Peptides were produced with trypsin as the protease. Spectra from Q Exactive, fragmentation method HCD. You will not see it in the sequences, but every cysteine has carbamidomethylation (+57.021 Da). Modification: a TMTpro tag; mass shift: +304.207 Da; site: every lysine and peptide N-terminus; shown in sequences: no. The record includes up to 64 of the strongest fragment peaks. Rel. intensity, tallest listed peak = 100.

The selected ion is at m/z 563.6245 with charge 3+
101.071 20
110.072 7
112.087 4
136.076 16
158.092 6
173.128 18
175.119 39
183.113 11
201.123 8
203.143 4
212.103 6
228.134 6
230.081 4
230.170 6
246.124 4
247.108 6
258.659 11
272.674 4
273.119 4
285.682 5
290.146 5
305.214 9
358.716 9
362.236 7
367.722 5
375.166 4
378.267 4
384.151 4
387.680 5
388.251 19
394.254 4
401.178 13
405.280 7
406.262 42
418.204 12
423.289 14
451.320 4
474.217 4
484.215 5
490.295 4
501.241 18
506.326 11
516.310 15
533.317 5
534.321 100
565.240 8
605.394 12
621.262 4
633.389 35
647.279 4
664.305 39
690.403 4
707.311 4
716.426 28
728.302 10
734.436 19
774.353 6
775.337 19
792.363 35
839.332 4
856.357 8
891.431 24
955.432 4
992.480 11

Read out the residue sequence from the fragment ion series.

Neutral precursor mass: 1687.852 Da, from m/z 563.6245 at charge 3+.

For the y series, read from the C-terminus and start from water plus a proton (19.018):
y1 175.119: +156.101 = R
y2 290.146: +115.027 = D
y3 418.204: +128.058 = Q
y4 565.240: +147.036 = M(+15.99)
y5 728.302: +163.062 = Y
y6 856.357: +128.055 = Q
y7 955.432: +99.075 = V
Last y ion to whole peptide (MH+): 733.43 = an unassigned stretch

b series, N-terminal end first, starting from the mass of a proton (1.007):
b1 406.262: +405.255 = T with the terminal +304.21
b2 534.321: +128.059 = Q
b3 633.389: +99.068 = V
b4 734.436: +101.047 = T

The match is TQVTVQYM[Oxidation]QDR (calculated mass 1687.852 Da).

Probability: 99%
Fragment ions:
mz,ion
534.321,b(2)
406.262,b(1)
175.119,y(1)
664.305,y(5)-CH4SO
792.363,y(6)-CH4SO
633.389,b(3)
716.426,b(4)-H2O
891.431,y(7)-CH4SO
101.071,immonium Q
734.436,b(4)
501.241,y(4)-CH4SO
173.128,VT-CO internal
136.076,immonium Y
516.310,b(2)-H2O
401.178,y(3)-NH3
418.204,y(3)
605.394,a(3)
506.326,a(2)
183.113,VT-H2O internal
992.480,y(8)-CH4SO
728.302,y(5)
305.214,whole tag
856.357,y(6)
565.240,y(4)
201.123,VT internal
228.134,QV internal
158.092,y(1)-NH3
290.146,y(2)
378.267,a(1)
273.119,y(2)-NH3
955.432,y(7)
112.087,immonium R-NH3
839.332,y(6)-NH3